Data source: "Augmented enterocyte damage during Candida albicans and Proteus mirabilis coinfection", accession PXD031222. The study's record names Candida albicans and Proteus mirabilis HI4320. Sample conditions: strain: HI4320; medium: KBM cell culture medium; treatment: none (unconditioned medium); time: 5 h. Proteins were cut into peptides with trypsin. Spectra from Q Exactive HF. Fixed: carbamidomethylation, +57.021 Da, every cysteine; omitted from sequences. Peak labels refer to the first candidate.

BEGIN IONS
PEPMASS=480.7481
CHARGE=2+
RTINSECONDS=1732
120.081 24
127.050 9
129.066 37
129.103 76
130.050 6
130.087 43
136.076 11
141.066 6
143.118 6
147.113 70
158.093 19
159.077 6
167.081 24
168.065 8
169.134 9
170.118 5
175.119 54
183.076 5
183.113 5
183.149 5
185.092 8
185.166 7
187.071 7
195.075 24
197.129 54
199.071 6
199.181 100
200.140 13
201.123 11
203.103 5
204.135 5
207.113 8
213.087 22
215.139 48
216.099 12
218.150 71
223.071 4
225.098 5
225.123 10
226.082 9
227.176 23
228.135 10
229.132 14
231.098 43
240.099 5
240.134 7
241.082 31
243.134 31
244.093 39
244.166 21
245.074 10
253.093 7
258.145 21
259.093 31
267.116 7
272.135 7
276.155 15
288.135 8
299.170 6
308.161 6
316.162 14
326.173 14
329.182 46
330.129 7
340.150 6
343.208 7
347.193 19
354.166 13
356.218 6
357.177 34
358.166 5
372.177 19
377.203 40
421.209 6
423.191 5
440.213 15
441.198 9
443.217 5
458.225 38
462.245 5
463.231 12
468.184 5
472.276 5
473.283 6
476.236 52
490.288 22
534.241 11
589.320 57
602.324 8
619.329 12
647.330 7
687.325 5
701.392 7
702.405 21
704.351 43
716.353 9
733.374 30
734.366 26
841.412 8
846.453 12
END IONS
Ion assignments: 147.113 = y1, 218.150 = y2, 347.193 = y3, 476.236 = y4, 589.320 = y5, 702.405 = y6, 259.093 = b2, 372.177 = b3, 129.103 = y1-H2O, 130.087 = y1-NH3, 200.140 = y2-H2O, 201.123 = y2-NH3, 329.182 = y3-H2O, 458.225 = y4-H2O, 241.082 = b2-H2O, 354.166 = b3-H2O, 231.098 = a2, 330.129 = int EEA, 356.218 = int ELL, 443.217 = int LEEA
Sequences that fit:
1. EELLEEAK: 99%
Mods: none
Monoisotopic mass: 959.4811 Da
Explained intensity: 36%
Protein: Hydrogenase-2 4fe-4s subunit (hybA, B4F2W8)
Position in protein: 214-221
Taxon: Proteus mirabilis
Precursor neutral mass: 959.482 Da
Residues whose order the peaks leave open: none
Likely co-fragmented peptide: IINELTEK, 2+, precursor 480.27. Ions: 227.176 = b2, 276.155 = y2, 377.203 = y3, 490.288 = y4, 619.329 = y5, 733.374 = y6, 846.453 = y7